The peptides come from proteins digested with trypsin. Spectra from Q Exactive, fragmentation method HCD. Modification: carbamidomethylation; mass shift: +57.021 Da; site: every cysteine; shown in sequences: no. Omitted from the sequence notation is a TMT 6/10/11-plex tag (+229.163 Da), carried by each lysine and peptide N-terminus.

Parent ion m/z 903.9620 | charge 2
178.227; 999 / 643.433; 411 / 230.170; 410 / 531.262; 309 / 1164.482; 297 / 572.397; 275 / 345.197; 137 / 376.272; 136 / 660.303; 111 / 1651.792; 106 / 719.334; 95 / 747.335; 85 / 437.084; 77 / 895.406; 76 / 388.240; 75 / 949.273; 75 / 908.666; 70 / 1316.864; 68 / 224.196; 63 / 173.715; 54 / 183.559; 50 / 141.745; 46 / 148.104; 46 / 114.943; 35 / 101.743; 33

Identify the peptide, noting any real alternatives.
- DADESTGSGDAPVK (prob. 0.99)

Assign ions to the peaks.
230.170 cleaved tag | 345.197 b1 | 376.272 y1 | 388.240 a2 | 531.262 b3 | 572.397 y3 | 643.433 y4 | 660.303 b4 | 747.335 b5 | 1164.482 b10

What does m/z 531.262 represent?
m/z 531.262 is assigned as b3, that is, the first 3 residues (DAD), charge 1+.

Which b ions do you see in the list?
b1, b3, b4, b5 and b10.